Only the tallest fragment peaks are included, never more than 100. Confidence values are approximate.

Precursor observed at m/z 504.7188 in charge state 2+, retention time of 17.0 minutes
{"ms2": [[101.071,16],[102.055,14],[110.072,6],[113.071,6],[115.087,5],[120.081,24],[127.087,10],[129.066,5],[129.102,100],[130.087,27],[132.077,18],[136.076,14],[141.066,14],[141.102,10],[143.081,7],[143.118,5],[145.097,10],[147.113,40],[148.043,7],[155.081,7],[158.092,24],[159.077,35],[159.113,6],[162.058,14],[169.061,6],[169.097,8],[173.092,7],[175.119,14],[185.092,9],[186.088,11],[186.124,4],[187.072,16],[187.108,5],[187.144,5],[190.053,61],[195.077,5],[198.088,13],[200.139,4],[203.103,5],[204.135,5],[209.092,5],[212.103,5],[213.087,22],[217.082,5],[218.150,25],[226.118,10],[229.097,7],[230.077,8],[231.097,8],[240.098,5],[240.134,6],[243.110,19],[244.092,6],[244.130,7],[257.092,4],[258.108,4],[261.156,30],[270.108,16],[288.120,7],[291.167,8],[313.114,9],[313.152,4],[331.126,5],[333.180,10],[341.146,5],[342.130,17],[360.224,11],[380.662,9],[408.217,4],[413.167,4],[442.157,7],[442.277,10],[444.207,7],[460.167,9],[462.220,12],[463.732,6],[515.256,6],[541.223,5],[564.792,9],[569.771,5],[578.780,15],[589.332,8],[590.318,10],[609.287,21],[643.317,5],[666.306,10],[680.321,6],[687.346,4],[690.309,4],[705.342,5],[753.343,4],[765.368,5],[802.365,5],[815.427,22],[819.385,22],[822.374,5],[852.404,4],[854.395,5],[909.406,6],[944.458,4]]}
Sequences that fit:
* [Acetyl]-M[Oxidation]NDTEVNK (prob. 0.99)
Mods: acetylation on the N-terminus and oxidation on M1
Chemical formula: C39H65N11O18S
Error: +0.1 ppm
Share of listed intensity explained: 34%
Residues the ladder does not order: T4-E5
Annotated peaks:
- 129.102: y1-H2O
- 190.053: b1
- 147.113: y1
- 261.156: y2
- 130.087: y1-NH3
- 819.385: y7
- 102.055: Imm-E
- 162.058: a1
- 360.224: y3
- 590.318: y5
- 460.167: int(NDTE)
- 313.114: int(NDT-H2O)
- 444.207: int(TEVN)
- 244.130: y2-NH3
- 802.365: y7-NH3
- 331.126: int(NDT)
- 705.342: y6
- 240.098: b2-CH4SO

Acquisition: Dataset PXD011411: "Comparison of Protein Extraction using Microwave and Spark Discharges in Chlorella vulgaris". The material is from Chlorella vulgaris. Recorded for this sample: material: whole cells; treatment: spark discharge; extract: pellet; time: directly processed. Digest: trypsin. Instrument: Q Exactive, HCD.